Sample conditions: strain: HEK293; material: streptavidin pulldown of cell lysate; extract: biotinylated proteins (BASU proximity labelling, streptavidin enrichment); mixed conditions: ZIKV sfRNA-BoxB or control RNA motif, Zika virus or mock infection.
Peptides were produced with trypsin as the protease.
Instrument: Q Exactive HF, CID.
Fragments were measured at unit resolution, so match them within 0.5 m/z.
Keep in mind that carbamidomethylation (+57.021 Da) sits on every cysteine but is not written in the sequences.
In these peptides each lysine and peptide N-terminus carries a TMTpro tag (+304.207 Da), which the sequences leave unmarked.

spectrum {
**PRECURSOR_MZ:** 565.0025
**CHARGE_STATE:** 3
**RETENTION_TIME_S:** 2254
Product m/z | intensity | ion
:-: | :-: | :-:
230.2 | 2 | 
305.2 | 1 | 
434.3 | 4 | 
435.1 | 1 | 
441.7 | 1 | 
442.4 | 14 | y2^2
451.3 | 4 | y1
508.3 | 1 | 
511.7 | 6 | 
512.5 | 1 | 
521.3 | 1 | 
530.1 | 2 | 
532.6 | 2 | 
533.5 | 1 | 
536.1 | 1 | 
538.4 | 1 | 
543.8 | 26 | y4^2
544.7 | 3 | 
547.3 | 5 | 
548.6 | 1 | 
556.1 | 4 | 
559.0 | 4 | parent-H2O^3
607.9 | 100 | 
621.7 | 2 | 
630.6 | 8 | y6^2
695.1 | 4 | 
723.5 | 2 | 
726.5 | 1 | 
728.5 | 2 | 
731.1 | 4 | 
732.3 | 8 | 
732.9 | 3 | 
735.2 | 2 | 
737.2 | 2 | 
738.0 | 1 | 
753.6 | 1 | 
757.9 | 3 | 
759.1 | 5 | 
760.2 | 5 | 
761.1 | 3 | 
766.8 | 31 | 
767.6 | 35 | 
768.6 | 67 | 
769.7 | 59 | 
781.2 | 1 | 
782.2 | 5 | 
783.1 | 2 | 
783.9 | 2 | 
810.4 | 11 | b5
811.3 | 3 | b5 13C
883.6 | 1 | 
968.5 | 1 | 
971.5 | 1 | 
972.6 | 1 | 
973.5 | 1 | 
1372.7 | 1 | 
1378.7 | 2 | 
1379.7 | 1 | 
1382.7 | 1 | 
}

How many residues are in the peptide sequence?
It contains 7 residues.

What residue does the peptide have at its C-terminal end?
That is lysine (K).

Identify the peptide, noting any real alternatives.
ESSSDKK
Confidence: 98%

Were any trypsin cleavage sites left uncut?
1, located after K6.